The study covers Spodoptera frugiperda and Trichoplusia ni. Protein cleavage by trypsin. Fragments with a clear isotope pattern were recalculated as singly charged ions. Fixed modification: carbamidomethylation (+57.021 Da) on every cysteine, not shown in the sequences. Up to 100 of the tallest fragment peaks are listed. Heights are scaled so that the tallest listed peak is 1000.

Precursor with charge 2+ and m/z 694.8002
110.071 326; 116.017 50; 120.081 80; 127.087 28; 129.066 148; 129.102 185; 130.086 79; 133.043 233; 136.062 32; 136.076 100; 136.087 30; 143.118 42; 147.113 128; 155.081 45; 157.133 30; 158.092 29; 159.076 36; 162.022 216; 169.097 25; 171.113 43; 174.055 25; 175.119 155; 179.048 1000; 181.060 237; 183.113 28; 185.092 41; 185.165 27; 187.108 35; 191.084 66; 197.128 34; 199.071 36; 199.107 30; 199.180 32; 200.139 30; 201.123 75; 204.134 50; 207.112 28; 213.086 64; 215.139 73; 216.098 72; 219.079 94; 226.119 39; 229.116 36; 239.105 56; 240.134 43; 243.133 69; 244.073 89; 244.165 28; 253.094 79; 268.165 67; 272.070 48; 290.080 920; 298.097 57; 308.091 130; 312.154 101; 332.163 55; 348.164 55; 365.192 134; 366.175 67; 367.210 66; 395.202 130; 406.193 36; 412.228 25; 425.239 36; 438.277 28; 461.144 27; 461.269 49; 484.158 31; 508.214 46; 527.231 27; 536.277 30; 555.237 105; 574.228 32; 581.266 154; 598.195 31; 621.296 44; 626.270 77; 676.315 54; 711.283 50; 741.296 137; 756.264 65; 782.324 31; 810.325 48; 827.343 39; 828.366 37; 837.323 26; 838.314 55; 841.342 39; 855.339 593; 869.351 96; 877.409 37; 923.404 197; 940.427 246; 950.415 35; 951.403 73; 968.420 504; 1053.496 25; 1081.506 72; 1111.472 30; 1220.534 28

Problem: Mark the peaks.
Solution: 179.048 -> y1 +C | 308.091 -> y2 +E | 187.108 -> b2 +VS | 395.202 -> b4 +AH | 555.237 -> b5 +C | 626.270 -> b6 +A | 741.296 -> b7 +D | 855.339 -> b8 +N | 968.420 -> b9 +L | 1081.506 -> b10 +L | 290.080 -> y2-H2O | 169.097 -> b2-H2O | 240.134 -> b3-H2O | 837.323 -> b8-H2O | 838.314 -> b8-NH3 | 950.415 -> b9-H2O | 951.403 -> b9-NH3 | 367.210 -> a4 | 827.343 -> a8 | 940.427 -> a9 | 159.076 -> internal SA | 215.139 -> internal LE-CO | 243.133 -> internal LE | 298.097 -> internal HC | 461.144 -> internal CADN | 484.158 -> internal HCAD | 110.071 -> H immonium | 133.043 -> C(cam) immonium

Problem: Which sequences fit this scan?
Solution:
#1 VSAHCADNLLEC, probability 0.99

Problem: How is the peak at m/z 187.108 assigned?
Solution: The ion b2 gives the peak at m/z 187.108; it corresponds to the first 2 residues (VS), charge 1+.

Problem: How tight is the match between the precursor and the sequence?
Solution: Taking 694.8003 as the calculated m/z, the error equals -0.1 ppm.

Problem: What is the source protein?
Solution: Protein phosphatase 1B (LOC118275876, A0A2H1V8M8, Spodoptera frugiperda), residues 67 to 78; it is shared, with other genes numbering 1.

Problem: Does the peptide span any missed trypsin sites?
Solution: No, none.